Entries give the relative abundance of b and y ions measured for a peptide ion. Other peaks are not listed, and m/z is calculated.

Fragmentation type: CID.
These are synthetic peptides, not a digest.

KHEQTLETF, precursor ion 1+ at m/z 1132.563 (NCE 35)
395.204 5 b3
523.262 4 b4
610.308 2 y5
624.310 9 b5
737.394 39 b6
738.367 29 y6
866.437 97 b7
867.409 12 y7
967.484 100 b8
1004.468 93 y8

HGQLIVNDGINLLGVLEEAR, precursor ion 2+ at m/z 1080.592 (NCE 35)
323.146 3 b3
375.199 7 y3
436.230 14 b4
504.241 13 y4
549.314 31 b5
581.304 1 b11^2+
613.859 1 y11^2+
617.325 35 y5
648.383 24 b6
694.388 1 b13^2+
716.394 9 y6
722.899 2 b14^2+
756.904 3 y14^2+
762.426 10 b7
772.433 2 b15^2+
773.415 62 y7
806.439 1 y15^2+
862.981 2 y16^2+
877.453 59 b8
886.499 29 y8
893.497 1 b17^2+
934.474 7 b9
958.018 3 b18^2+
983.552 6 y18^2+
999.583 17 y9
1012.063 3 y19^2+
1047.558 21 b10
1113.626 44 y10
1161.601 8 b11
1226.710 8 y11
1274.685 18 b12
1283.732 100 y12
1387.769 30 b13
1398.759 25 y13
1444.791 6 b14
1512.802 58 y14
1543.859 19 b15
1611.870 62 y15
1656.943 7 b16
1724.954 21 y16
1785.986 4 b17
1838.038 12 y17
1915.028 5 b18
1966.097 4 y18
1986.065 3 b19

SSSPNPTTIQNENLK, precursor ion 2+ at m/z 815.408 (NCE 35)
374.240 1 y3
473.199 6 b5
503.282 5 y4
570.252 5 b6
579.312 11 y10^2+
617.325 6 y5
636.333 9 y11^2+
671.299 2 b7
684.859 100 y12^2+
728.376 53 y13^2+
745.384 24 y6
772.347 13 b8
858.468 13 y7
885.431 8 b9
959.516 11 y8
1013.490 3 b10
1060.563 3 y9
1127.533 3 b11
1157.616 43 y10
1256.575 1 b12
1271.659 4 y11
1368.712 2 y12
1370.618 1 b13
1483.702 3 b14

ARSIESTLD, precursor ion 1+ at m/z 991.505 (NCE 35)
315.178 3 b3
428.262 4 b4
435.209 1 y4
557.304 56 b5
564.251 1 y5
644.336 6 b6
745.384 21 b7
858.468 100 b8
920.468 2 y8

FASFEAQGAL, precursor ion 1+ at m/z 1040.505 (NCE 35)
388.219 2 y4
459.256 5 y5
582.256 5 b5
588.299 2 y6
653.293 10 b6
735.367 3 y7
781.352 43 b7
822.399 6 y8
838.373 18 b8
909.410 100 b9

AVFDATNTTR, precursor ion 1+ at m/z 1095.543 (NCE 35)
491.257 3 y4
504.245 1 b5
592.305 2 y5
605.293 2 b6
663.342 100 y6
719.336 2 b7
778.369 4 y7
820.384 2 b8
925.437 2 y8

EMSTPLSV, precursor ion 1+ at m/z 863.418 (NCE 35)
348.122 1 b3
415.255 100 y4
449.170 19 b4
516.303 24 y5
546.223 6 b5
659.307 32 b6
746.339 69 b7

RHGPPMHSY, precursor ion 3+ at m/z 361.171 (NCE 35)
147.587 31 b2^2+
176.098 17 b3^2+
182.081 28 y1
224.624 31 b4^2+
269.113 66 y2
294.167 59 b2
317.636 7 y5^2+
351.189 100 b3
366.163 3 y6^2+
394.673 48 y7^2+
406.172 7 y3
407.200 100 b7^2+
450.716 52 b8^2+
463.203 3 y8^2+
537.213 7 y4
634.265 100 y5
676.335 17 b6
731.318 7 y6
788.340 3 y7

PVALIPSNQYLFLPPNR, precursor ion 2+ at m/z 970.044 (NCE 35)
381.250 21 b4
483.267 52 y4
494.334 28 b5
596.352 8 y5
723.380 6 y12^2+
743.420 6 y6
779.922 4 y13^2+
792.461 1 b8
856.504 4 y7
920.520 2 b9
921.517 2 y16^2+
1019.567 2 y8
1083.583 1 b10
1147.626 2 y9
1196.667 2 b11
1261.669 4 y10
1343.736 5 b12
1348.701 2 y11
1445.754 100 y12
1456.820 29 b13
1558.838 5 y13

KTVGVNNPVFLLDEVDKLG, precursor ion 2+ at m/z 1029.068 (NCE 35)
317.218 4 y3
329.218 2 b3
432.245 5 y4
455.261 2 b9^2+
485.308 7 b5
528.795 1 b10^2+
531.314 4 y5
585.338 6 b11^2+
599.351 6 b6
624.348 3 y11^2+
641.880 3 b12^2+
660.356 10 y6
672.874 2 y12^2+
699.393 6 b13^2+
713.394 14 b7
729.896 3 y13^2+
763.914 4 b14^2+
775.383 13 y7
786.917 3 y14^2+
810.447 4 b8
813.448 14 b15^2+
836.451 2 y15^2+
864.962 6 y16^2+
870.962 4 b16^2+
888.467 14 y8
909.515 19 b9
914.496 6 y17^2+
935.009 12 b17^2+
965.020 11 y18^2+
991.552 100 b18^2+
1001.551 16 y9
1056.584 14 b10
1148.620 15 y10
1169.668 19 b11
1247.688 3 y11
1282.752 23 b12
1344.741 27 y12
1397.779 23 b13
1458.784 9 y13
1526.821 10 b14
1572.827 12 y14
1625.890 14 b15
1671.895 2 y15
1728.917 7 y16
1740.917 17 b16
1827.985 2 y17
1929.033 1 y18

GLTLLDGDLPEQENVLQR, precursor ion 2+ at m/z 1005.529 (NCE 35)
303.178 1 y2
385.245 1 b4
416.262 7 y3
498.329 3 b5
515.330 2 y4
613.356 3 b6
629.373 6 y5
670.377 2 b7
758.416 7 y6
785.404 9 b8
869.952 2 y15^2+
886.474 6 y7
898.488 26 b9
920.476 3 y16^2+
1015.517 1 y8
1112.569 100 y9
1124.583 2 b11
1225.654 13 y10
1252.642 3 b12
1340.680 4 y11
1381.685 3 b13
1397.702 13 y12
1495.728 2 b14
1512.729 10 y13
1594.796 5 b15
1625.813 2 y14
1707.880 2 b16
1835.938 2 b17

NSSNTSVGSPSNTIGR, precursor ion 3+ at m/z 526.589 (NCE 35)
202.082 50 b2
372.704 75 y7^2+
444.730 50 y9^2+
494.265 50 y10^2+
504.205 75 b5
591.237 25 b6
688.842 25 y14^2+
690.305 75 b7
744.400 50 y7
834.359 100 b9

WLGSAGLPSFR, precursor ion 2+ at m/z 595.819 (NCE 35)
300.171 19 b2
357.192 4 b3
409.219 2 y3
444.224 4 b4
502.780 1 y10^2+
506.272 59 y4
515.261 13 b5
572.283 3 b6
619.356 7 y5
676.378 47 y6
685.367 19 b7
747.415 20 y7
834.447 9 y8
891.468 100 y9
1004.552 4 y10

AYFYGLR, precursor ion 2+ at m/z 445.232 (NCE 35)
175.119 1 y1
235.108 29 b2
288.203 1 y2
328.182 7 y5^2+
345.224 13 y3
382.176 13 b3
409.713 4 y6^2+
508.288 26 y4
545.239 6 b4
655.356 100 y5
715.345 2 b6